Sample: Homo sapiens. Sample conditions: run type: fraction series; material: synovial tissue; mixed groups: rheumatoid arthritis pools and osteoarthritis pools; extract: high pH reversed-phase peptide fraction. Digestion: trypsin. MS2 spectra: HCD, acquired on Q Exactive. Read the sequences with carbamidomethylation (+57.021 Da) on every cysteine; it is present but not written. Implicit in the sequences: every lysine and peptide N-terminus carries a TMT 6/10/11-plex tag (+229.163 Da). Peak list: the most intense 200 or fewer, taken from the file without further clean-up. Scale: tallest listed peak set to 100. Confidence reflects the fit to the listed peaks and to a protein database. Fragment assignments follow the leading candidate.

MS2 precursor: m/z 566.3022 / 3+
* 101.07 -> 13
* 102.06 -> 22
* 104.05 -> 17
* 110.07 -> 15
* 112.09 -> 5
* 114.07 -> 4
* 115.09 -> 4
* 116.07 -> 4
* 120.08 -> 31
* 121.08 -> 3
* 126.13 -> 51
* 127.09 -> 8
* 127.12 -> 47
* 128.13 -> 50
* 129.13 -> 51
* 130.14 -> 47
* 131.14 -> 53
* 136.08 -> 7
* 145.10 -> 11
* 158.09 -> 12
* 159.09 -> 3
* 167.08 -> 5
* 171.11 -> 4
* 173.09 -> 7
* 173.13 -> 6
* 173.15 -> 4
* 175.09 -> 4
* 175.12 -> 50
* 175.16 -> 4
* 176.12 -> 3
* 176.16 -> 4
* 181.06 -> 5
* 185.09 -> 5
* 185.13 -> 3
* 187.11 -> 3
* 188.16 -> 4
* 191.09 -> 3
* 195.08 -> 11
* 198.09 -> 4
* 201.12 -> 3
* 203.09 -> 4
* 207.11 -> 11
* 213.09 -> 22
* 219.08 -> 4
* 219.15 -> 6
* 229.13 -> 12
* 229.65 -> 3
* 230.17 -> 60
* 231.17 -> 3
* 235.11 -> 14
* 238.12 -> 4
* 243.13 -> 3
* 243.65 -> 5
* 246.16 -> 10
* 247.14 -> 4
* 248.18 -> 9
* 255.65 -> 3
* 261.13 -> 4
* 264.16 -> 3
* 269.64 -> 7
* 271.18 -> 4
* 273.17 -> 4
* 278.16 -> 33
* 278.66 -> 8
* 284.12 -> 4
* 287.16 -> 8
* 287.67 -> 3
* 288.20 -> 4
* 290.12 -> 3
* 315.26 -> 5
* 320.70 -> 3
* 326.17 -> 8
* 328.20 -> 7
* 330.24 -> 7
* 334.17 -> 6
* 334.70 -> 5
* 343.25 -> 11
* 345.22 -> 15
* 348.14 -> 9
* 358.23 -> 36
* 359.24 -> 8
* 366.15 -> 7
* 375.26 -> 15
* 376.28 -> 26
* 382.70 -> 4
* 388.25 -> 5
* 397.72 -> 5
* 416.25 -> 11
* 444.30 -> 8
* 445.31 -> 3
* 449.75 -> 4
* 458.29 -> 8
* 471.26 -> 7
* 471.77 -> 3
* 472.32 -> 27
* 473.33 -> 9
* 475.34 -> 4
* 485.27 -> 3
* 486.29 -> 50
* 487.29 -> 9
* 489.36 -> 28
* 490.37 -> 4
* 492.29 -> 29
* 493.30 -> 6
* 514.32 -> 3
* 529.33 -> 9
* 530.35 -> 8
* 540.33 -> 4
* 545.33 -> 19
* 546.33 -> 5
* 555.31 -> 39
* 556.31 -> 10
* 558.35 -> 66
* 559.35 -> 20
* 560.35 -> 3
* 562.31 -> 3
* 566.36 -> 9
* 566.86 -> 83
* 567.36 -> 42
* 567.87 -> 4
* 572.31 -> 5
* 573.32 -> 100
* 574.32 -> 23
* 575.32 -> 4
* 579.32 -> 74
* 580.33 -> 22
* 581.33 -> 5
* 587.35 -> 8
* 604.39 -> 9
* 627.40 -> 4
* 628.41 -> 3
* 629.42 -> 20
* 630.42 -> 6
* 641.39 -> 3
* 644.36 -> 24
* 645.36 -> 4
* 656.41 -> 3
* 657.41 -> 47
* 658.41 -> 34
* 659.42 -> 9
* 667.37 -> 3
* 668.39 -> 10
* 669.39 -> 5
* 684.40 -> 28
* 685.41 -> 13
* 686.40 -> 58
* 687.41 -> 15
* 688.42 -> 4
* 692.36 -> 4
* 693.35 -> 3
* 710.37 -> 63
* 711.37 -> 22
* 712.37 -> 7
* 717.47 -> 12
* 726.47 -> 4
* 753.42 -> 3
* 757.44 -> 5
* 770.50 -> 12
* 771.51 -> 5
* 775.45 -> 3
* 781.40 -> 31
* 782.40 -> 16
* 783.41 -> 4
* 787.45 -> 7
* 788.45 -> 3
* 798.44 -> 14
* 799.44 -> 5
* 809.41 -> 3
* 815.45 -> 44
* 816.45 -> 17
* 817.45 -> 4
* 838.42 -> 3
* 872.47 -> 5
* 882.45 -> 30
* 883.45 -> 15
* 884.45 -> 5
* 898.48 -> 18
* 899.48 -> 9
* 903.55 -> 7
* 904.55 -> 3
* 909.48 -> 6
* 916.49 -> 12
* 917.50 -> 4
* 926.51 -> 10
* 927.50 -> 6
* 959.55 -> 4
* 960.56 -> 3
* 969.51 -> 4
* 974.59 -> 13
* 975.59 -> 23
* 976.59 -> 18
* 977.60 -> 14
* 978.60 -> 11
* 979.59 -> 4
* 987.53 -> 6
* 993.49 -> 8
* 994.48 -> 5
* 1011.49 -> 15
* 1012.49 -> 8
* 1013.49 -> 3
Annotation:
ion	m/z
y1	175.12
y2	246.16
y3	345.22
y4	492.29
y5	579.32
y6	710.37
y7	781.40
y8	882.45
y9	1011.49
b1	358.23
b2	486.29
b3	573.32
b4	686.40
b5	815.45
b6	916.49
b7	987.53
y1-17	158.09
y2-17	229.13
y3-17	328.20
y6-18	692.36
y9-18	993.49
b3-18	555.31
b4-18	668.39
b6-18	898.48
b7-18	969.51
a1	330.24
a2	458.29
a3	545.33
a4	658.41
a5	787.45
int. TA-28	145.10
int. VA	171.11
int. TA	173.09
int. SL-28	173.13
int. AM-28	175.09
int. MS-28	191.09
int. SL	201.12
int. AM	203.09
int. SF-28	207.11
int. MS	219.08
int. SF	235.11
int. LE	243.13
int. AMS	290.12
int. SFV	334.17
int. MSF-18	348.14
int. MSF	366.15
Q immonium	101.07
E immonium	102.06
M immonium	104.05
R-17 immonium	112.09
F immonium	120.08
whole tag	230.17
reporter	126.13
reporter	127.12
reporter	128.13
reporter	129.13
reporter	130.14
reporter	131.14
F immonium 13C	121.08
y1 13C	176.12
whole tag 13C	231.17
b2 13C	487.29
y4 13C	493.30
a3 13C	546.33
b3 13C	574.32
b3 13C2	575.32
y5 13C	580.33
y5 13C2	581.33
a4 13C	659.42
b4 13C	687.41
b4 13C2	688.42
y6 13C	711.37
y6 13C2	712.37
y7 13C	782.40
y7 13C2	783.41
a5 13C	788.45
b5 13C	816.45
b5 13C2	817.45
y8 13C	883.45
y8 13C2	884.45
b6-18 13C	899.48
b6 13C	917.50
y9-18 13C	994.48
y9 13C	1012.49
Likeliest peptide: QQSLETAMSFVAR
Chance of being right: 0.99
Monoisotopic mass: 1695.8817 Da | Mass error: +1.8 ppm | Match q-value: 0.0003 | From protein: Collagen alpha-3(VI) chain (COL6A3, P12111) | Position in protein: 2484-2496 | Species: Homo sapiens | Observed mass: 1695.885 Da | Residues the ladder does not order: none